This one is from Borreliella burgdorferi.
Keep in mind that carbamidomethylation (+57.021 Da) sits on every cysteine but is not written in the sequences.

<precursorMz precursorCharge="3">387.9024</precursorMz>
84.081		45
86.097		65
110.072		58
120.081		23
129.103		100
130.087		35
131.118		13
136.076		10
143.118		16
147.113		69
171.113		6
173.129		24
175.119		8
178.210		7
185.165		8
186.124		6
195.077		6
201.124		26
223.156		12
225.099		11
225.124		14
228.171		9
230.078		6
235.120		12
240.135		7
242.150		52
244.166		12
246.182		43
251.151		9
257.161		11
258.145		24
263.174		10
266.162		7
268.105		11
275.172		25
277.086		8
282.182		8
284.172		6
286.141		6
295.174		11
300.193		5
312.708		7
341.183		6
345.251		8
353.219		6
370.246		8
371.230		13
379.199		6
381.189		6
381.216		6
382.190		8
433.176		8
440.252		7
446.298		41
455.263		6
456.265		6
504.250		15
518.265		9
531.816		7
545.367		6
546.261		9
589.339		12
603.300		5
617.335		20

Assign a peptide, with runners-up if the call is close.
VKEM[Oxidation]LVTVVK (confidence 99%)

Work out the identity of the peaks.
147.113 -> y1, 246.182 -> y2, 345.251 -> y3, 173.129 -> y3(2+), 446.298 -> y4, 545.367 -> y5, 531.816 -> y9(2+), 228.171 -> b2, 504.250 -> b4, 617.335 -> b5, 129.103 -> y1-H2O, 130.087 -> y1-NH3, 440.252 -> b4-CH4SO, 589.339 -> a5, 282.182 -> int(VTV-H2O), 300.193 -> int(VTV), 518.265 -> int(KEM[Oxidation]L), 84.081 -> Imm-K-NH3, 86.097 -> Imm-L/I